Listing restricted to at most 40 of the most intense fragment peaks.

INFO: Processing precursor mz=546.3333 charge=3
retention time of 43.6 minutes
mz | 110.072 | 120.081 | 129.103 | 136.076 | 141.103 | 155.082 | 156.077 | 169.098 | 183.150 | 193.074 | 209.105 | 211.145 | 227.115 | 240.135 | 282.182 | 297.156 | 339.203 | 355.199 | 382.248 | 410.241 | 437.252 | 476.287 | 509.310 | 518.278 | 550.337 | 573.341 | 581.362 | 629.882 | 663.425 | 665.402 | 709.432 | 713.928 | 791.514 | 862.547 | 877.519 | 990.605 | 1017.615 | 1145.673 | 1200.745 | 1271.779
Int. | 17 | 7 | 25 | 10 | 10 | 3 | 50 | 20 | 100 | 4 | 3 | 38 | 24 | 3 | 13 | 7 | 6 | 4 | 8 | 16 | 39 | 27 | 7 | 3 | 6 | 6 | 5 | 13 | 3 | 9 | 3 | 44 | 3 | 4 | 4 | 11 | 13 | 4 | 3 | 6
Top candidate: PLPALGAPEKLIPIAH (confident, 99%)
Mods: none
Chemical formula: C78H129N19O19
Precursor error: +4.2 ppm
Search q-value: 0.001
Ions assigned:
* 110.07 = Imm-H
* 141.10 = internal-PA-CO
* 156.08 = y1
* 169.10 = internal-PA
* 183.15 = a2
* 209.11 = y2-H2O
* 211.15 = b2
* 227.12 = y2
* 282.18 = internal-LPA
* 339.20 = internal-PALG
* 355.20 = internal-PEK
* 410.24 = internal-PALGA
* 437.25 = y4
* 476.29 = y14(3+)
* 509.31 = y9(2+)
* 550.34 = y5
* 573.34 = y11(2+)
* 629.88 = y12(2+)
* 663.43 = y6
* 665.40 = y13(2+)
* 713.93 = y14(2+)
* 791.51 = y7
* 1017.62 = y9
* 1145.67 = y11
* 1200.75 = b12

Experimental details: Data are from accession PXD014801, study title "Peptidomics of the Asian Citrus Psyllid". The biological source of the sample is Diaphorina citri. No enzymatic digestion preceded the measurement of these peptides. Instrument used: Orbitrap Fusion Lumos.